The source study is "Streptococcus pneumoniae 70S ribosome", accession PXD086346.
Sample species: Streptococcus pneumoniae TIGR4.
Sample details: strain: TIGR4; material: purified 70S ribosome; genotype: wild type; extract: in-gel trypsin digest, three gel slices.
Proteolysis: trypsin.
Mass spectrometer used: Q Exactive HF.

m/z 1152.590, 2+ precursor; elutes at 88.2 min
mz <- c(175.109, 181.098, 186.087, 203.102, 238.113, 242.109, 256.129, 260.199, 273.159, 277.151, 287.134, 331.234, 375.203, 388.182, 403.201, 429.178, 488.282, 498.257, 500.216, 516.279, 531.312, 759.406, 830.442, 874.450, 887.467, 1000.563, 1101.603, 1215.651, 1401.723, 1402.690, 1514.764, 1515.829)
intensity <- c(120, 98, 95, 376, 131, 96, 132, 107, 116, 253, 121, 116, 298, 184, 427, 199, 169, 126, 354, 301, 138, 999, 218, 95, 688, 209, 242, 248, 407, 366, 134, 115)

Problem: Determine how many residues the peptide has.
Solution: 22 amino acid residues.

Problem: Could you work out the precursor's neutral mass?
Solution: 2303.165 Da, i.e. (m/z − 1.00728) × 2.

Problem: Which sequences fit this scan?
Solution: TTGQPTGFIWNTIGAPMAEAIK
Match confidence: very strong, 99%

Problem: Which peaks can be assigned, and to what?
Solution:
- 175.109: a2
- 186.087: int(GQ)
- 203.102: b2
- 242.109: b3-H2O
- 256.129: int(PTG)
- 260.199: y2
- 287.134: int(TGQ)
- 331.234: y3
- 388.182: b4
- 403.201: int(PTGF)
- 429.178: int(PMAE)
- 500.216: int(PMAEA)
- 516.279: int(PTGFI)
- 531.312: y5
- 759.406: y7
- 830.442: y8
- 887.467: y9
- 1000.563: y10
- 1101.603: y11
- 1215.651: y12
- 1401.723: y13

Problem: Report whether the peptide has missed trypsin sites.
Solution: None.

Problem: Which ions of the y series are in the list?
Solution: y2, y3, y5, y7, y8, y9, y10, y11, y12 and y13.

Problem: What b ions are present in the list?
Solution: b2 and b4.

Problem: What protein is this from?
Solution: Membrane protein insertase YidC 1 (yidC1, Q97NP5), residues 29 to 50.